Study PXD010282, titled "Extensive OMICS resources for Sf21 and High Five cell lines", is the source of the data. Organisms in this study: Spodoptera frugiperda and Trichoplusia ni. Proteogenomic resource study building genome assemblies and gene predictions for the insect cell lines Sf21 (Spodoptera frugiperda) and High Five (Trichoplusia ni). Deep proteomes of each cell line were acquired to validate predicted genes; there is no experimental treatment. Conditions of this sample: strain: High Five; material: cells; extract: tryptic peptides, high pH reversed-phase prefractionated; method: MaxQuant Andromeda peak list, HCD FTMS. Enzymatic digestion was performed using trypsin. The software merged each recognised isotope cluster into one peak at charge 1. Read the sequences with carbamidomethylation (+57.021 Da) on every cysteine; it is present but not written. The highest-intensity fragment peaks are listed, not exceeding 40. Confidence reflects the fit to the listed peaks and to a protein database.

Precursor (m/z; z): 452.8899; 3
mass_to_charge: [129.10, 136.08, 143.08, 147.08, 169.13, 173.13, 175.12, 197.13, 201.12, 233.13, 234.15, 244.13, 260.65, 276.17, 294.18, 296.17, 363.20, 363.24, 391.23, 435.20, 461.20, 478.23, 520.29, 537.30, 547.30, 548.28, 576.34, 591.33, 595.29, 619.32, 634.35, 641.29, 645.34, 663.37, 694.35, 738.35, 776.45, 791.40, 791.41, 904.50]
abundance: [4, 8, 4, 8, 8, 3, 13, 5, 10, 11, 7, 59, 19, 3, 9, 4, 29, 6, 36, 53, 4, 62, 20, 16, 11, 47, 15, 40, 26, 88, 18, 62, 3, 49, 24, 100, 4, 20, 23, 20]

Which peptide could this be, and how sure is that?
YRDIAPYDSTR - 99%

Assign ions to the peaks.
136.08,imm(Y)
175.12,y1
276.17,y2
363.20,y3
435.20,b3
478.23,y4
520.29,a4
548.28,b4
591.33,a5
619.32,b5
641.29,y5
738.35,y6